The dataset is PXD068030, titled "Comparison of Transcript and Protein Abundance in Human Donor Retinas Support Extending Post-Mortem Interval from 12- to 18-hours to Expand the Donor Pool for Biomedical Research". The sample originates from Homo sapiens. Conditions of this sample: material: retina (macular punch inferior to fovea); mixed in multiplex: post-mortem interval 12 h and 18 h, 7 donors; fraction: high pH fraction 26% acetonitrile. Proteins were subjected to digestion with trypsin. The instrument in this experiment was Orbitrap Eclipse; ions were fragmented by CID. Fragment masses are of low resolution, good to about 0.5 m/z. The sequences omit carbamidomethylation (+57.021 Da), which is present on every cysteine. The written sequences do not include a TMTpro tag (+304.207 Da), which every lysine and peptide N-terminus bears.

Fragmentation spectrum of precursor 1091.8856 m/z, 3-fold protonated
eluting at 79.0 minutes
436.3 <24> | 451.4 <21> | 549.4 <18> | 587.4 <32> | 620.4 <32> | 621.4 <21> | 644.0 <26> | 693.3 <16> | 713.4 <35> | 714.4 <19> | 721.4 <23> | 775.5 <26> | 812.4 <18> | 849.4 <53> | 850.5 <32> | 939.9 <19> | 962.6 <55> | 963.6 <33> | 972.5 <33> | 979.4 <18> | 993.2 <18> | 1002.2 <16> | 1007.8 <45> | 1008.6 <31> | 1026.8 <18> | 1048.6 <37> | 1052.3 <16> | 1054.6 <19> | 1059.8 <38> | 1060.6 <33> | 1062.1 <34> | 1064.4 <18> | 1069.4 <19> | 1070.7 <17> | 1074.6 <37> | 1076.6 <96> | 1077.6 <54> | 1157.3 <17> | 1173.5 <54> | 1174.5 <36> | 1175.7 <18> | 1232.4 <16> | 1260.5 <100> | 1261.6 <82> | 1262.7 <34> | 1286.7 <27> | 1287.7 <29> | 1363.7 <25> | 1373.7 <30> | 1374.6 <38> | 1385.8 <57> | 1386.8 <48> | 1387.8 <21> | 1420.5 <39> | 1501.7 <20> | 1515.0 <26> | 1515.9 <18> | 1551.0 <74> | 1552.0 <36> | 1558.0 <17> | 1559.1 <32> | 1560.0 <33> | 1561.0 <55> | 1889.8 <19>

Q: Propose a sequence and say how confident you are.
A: MLATQLNPLVEEEQLSSNCVCQIHR, 99%

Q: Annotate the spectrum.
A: 1260.5 [y10], 1076.6 [b7], 1261.6 [y10 isotope], 1385.8 [b10], 962.6 [b6], 1077.6 [b7 isotope], 1173.5 [y9], 849.4 [b5], 1386.8 [b10 isotope], 1007.8 [b15 2+], 1174.5 [y9 isotope], 713.4 [y5], 963.6 [b6 isotope], 972.5 [y7], 850.5 [b5 isotope], 620.4 [b3], 1373.7 [y11], 1286.7 [b9], 644.0 [b9 2+], 436.3 [b1], 721.4 [b4], 1501.7 [y12], 1069.4 [y8-NH3], 714.4 [y5 isotope], 549.4 [b2], 812.4 [y6], 693.3 [a4 or b10 2+]

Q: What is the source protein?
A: Replication protein A 70 kDa DNA-binding subunit (RPA1, P27694), residues 57 to 81.

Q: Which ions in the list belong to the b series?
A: b1, b2, b3, b4, b5, b6, b7, b9, b10 and b15.

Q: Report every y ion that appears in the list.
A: y5, y6, y7, y9, y10, y11 and y12.

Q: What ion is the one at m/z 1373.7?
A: m/z 1373.7, ion y11, the last 11 residues (LSSNCVCQIHR), charge 1+.